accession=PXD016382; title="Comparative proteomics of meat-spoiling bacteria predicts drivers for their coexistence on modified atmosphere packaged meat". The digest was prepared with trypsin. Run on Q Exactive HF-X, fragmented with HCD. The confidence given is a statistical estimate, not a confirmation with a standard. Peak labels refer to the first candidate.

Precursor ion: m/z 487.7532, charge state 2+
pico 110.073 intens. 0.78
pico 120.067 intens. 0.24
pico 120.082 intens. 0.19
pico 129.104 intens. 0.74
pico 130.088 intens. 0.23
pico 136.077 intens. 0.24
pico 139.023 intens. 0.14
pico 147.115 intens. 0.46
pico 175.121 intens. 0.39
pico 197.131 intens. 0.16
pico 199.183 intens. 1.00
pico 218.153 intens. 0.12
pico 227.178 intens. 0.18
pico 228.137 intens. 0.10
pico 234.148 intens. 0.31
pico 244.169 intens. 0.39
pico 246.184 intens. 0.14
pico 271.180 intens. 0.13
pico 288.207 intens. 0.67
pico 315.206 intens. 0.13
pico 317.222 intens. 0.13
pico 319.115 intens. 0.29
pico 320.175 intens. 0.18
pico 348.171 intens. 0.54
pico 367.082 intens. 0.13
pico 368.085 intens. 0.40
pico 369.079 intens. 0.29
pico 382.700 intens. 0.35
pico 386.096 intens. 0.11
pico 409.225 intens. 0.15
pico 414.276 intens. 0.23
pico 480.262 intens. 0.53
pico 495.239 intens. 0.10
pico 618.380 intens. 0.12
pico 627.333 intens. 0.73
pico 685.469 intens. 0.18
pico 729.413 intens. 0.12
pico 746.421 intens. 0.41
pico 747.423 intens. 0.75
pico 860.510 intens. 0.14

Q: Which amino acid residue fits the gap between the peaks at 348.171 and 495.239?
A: The peaks are 147.068 apart, matching phenylalanine (F) with residue mass 147.068.

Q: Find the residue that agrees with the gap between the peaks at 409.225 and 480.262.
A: The residue matching the gap of 71.037 is alanine (A), residue mass 71.037.

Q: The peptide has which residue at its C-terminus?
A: R, arginine.

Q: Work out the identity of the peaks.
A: y1 175.121; y3 409.225; y4 480.262; y5 627.333; y6^2 382.700; b3 348.171; b4 495.239; a3 320.175; immonium H 110.073; immonium F 120.082; immonium Y 136.077

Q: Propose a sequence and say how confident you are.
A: [-17.0265]-QVHFAAYR
Estimated probability: 99%

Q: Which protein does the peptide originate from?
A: NAD kinase (nadK, A0AB35FXK2, Leuconostoc gelidum), residues 240 to 247 (not unique: other genes encoding it, 1).

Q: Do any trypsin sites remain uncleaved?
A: Zero.

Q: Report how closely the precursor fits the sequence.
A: By calculation the m/z is 487.7458, which means an error of +15.2 ppm.